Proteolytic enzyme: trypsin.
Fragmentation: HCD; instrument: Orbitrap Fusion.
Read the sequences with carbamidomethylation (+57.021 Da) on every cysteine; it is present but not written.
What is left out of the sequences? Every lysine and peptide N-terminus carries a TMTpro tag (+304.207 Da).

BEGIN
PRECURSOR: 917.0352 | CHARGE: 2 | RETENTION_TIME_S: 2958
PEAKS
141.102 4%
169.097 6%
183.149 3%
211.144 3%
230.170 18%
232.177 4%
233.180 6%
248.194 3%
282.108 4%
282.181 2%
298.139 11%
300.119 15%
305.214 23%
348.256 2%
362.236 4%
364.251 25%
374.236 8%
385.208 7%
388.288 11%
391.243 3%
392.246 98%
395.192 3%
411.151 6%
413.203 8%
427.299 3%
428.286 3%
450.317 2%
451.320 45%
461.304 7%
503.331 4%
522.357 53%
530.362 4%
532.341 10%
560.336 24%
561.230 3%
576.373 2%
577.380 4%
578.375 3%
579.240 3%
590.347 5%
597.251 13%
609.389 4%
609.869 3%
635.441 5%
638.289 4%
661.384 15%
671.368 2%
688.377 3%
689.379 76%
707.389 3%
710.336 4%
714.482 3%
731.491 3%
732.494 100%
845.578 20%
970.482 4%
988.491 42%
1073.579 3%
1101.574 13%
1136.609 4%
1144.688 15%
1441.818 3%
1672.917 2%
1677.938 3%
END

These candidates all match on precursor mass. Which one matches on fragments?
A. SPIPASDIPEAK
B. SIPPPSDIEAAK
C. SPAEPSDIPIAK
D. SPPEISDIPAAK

C fits best. Ion types: b and y; matched: 4 for A, 4 for B, 12 for C and 4 for D.

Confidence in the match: 99%
Matched peaks: 141.10 internal PA-28, 169.10 internal PA, 183.15 internal IP-28, 211.14 internal IP, 282.11 internal PSD-18, 282.18 internal PIA, 298.14 internal PAE, 300.12 internal PSD, 305.21 tag ion, 364.25 a1, 392.25 b1, 395.19 internal PAEP, 413.20 internal PSDI, 451.32 y1, 461.30 a2, 522.36 y2, 532.34 a3, 560.34 b3, 597.25 internal PAEPSD, 635.44 y3, 661.38 a4, 671.37 b4-18, 689.38 b4, 714.48 y4-18, 732.49 y4, 845.58 y5, 970.48 b7-18, 988.49 b7, 1073.58 a8, 1101.57 b8, 1144.69 y8, 1441.82 y11